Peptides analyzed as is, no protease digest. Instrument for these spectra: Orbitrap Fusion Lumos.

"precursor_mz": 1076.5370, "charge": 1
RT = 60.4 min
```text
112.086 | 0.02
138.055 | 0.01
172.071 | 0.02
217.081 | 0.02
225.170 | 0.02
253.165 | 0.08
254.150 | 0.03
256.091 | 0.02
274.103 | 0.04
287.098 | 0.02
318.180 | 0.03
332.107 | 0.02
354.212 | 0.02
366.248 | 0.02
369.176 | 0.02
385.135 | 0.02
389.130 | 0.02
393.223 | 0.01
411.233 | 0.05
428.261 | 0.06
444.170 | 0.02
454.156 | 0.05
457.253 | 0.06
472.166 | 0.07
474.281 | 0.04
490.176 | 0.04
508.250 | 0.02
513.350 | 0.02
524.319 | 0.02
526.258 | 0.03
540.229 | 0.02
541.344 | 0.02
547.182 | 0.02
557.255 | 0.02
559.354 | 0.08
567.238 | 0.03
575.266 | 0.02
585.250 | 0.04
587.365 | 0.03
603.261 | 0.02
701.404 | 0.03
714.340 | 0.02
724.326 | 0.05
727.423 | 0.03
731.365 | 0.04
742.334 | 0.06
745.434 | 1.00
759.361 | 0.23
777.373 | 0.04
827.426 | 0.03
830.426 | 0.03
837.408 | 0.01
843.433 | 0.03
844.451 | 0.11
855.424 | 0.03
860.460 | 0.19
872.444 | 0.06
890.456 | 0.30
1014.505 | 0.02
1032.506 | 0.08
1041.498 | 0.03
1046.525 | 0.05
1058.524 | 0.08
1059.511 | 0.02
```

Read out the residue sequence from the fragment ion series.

Since the precursor at m/z 1076.5370 has charge 1+, its neutral mass is 1075.530 Da.

y ladder (C-terminus first), start = water + proton (19.018):
y2 318.180: +299.162 = perhaps L/I + W (order unknown)
y3 474.281: +156.101 = R
y4 587.365: +113.084 = L/I
y6 745.434: +158.069 = perhaps A + S, or G + T (order unknown)
y7 860.460: +115.026 = D
Step from the final y ion to the whole peptide (MH+): 216.08 = perhaps C + L/I, or D + T, or E + S (order unknown)

b fragments, read from the N-terminus, starting with one proton (1.007):
b2 217.081: +216.074 = perhaps C + L/I, or D + T, or E + S (order unknown)
b3 332.107: +115.026 = D
b4 389.130: +57.023 = G
b5 490.176: +101.046 = T
b6 603.261: +113.085 = L/I
b7 759.361: +156.100 = R
b8 872.444: +113.083 = L/I
MH+ - H2O - last b ion: 186.08 = W

Partial sequence: {216.074}DGTLRLW. I and L are not distinguished.

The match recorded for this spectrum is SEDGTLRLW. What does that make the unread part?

216.074: SE, 216.075 by calculation
Peptide mass: 1075.530 Da (calculated).

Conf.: 99%
Identified fragments:
- imm. R-17, 112.09
- b2, 217.08
- DGT-18 internal, 256.09
- DGT internal, 274.10
- y2, 318.18
- b3, 332.11
- b4, 389.13
- GTLR internal, 428.26
- b5-18, 472.17
- y3, 474.28
- b5, 490.18
- a6, 575.27
- b6-18, 585.25
- y4, 587.37
- b6, 603.26
- y6-18, 727.42
- a7, 731.37
- b7-17, 742.33
- y6, 745.43
- b7, 759.36
- y7-17, 843.43
- a8, 844.45
- b8-17, 855.42
- y7, 860.46
- b8, 872.44
- precursor-18, 1058.52
- precursor-17, 1059.51